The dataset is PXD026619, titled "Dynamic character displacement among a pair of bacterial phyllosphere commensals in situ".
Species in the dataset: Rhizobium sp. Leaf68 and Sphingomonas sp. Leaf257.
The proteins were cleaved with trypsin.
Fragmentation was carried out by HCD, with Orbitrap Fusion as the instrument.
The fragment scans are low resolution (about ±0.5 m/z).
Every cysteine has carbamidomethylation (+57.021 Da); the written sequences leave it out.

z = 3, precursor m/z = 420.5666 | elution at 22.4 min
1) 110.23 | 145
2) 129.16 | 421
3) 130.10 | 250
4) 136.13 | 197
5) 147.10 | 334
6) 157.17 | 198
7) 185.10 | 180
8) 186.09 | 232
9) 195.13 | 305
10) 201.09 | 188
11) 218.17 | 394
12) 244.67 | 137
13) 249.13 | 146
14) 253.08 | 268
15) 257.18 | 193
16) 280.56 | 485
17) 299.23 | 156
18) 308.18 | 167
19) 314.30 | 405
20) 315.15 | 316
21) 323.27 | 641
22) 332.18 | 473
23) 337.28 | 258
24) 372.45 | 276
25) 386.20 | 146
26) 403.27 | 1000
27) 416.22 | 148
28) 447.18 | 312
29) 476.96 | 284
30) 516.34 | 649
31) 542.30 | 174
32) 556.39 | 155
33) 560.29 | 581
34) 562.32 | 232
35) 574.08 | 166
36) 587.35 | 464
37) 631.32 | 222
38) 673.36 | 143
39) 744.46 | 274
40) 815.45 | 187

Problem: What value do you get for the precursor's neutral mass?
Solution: 1258.678 Da [(m/z − 1.00728) × 3].

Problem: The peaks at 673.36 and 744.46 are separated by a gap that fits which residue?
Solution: The difference is 71.10, which corresponds to alanine (A), residue mass 71.04.

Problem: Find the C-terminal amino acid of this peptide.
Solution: It is lysine (K).

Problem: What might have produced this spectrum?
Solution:
  LGHHDLAIANAK (0.99)

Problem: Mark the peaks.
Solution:
ion	m/z
y4+	403.27
y5+	516.34
b5+	560.29
b5++	280.56
y3+	332.18
y6+	587.35
y1-H2O+	129.16
y3-H2O+	314.30
y2+	218.17
y1+	147.10
y9++	476.96
b7+	744.46
b6++	337.28
y8+	815.45
b5-H2O+	542.30
b3+	308.18
y11++	574.08
b7+++	249.13
y4-NH3+	386.20
imm. H	110.23
b6+	673.36

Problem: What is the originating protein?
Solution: ATPase (N4G62_15865, A0ABU5LUS8, Sphingomonas sanguinis), residues 110 to 121 (other genes whose proteins hold it: 1).

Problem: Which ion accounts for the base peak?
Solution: The peak at m/z 403.27 comes from y4+, that is, the last 4 residues (ANAK), charge 1+.

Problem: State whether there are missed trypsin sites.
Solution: None were missed.